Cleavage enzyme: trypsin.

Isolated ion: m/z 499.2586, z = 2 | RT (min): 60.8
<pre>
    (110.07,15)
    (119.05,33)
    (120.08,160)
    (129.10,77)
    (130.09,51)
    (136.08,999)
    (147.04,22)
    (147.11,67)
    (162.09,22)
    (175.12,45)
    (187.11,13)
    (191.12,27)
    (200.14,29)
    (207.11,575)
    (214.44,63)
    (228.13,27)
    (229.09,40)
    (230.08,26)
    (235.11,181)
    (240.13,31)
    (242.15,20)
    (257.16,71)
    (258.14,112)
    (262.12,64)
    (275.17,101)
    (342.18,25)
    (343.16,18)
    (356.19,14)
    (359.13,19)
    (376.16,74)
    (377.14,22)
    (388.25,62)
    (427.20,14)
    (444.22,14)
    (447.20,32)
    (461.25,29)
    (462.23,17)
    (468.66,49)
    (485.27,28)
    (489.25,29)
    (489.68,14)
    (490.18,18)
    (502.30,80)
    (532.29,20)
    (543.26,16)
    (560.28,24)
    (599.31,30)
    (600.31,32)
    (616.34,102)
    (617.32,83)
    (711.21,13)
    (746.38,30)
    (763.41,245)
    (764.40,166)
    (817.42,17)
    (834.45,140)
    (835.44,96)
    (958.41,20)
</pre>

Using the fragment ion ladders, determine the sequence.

Neutral mass 996.503 Da (precursor m/z 499.2586, 2+).

y-ion ladder, read starting at the C-terminus, from H2O plus a proton (19.018):
y1 147.11: +128.09 = K
y2 275.17: +128.06 = Q
y3 388.25: +113.08 = L/I
y4 502.30: +114.05 = N
y5 616.34: +114.04 = N
y6 763.41: +147.07 = F
y7 834.45: +71.04 = A
Gap between the last y ion and the whole peptide (MH+): 163.06 = Y

For the matched peptide, YAFNNIQK, the calculated mass is 996.503 Da. The masses do not tell L from I, so that choice is not read from the ladders.

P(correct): 99%
Ion assignments: Imm-Y 136.08, a2 207.11, y6 763.41, b2 235.11, Imm-F 120.08, y7 834.45, y2-NH3 258.14, y5 616.34, y2 275.17, y4 502.30, y1-H2O 129.10, internal FNN 376.16, y2-H2O 257.16, y1 147.11, internal FN 262.12, y3 388.25, y1-NH3 130.09, internal NN 229.09, internal AFNN 447.20, y6-NH3 746.38, y5-NH3 599.31, internal NI-CO 200.14, internal FNNI 489.25, y4-NH3 485.27, internal NI 228.13, internal NNI 342.18, internal IQ 242.15, y7-NH3 817.42, internal NIQ 356.19